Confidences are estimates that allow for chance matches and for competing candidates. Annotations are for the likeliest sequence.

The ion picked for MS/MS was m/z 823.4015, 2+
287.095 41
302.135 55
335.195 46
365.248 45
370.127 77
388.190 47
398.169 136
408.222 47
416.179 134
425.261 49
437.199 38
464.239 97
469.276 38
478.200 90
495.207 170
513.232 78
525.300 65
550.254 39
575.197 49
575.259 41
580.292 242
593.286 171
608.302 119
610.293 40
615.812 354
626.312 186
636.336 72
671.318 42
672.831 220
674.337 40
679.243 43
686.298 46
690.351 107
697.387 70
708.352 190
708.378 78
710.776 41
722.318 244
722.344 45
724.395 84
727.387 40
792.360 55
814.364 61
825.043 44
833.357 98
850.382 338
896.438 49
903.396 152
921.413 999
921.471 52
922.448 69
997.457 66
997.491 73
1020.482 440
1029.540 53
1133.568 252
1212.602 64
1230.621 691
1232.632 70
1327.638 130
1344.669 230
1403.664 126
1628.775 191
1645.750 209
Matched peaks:
335.195: y3 +TSK
464.239: y4 +E
593.286: y5 +E
722.318: y6 +E
850.382: y7 +Q
921.413: y8 +A
1020.482: y9 +V
1133.568: y10 +L
1230.621: y11 +P
615.812: y11(2+)
1344.669: y12 +N
672.831: y12(2+)
302.135: b3 +EAT
416.179: b4 +N
513.232: b5 +P
626.312: b6 +L
575.259: y5-18
833.357: y7-17
903.396: y8-18
1212.602: y11-18
1327.638: y12-17
398.169: b4-18
608.302: b6-18
708.352: b7-17
Match: EATNPLVAQEEETSK
ID confidence: 0.99
Chemical formula: C68H112N18O29
Mass error: +2.5 ppm
Intensity explained: 65%
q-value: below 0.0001
Precursor neutral mass: 1644.788 Da

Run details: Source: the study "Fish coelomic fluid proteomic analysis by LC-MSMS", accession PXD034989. Proteins were proteolysed with trypsin. These spectra were measured on timsTOF Pro.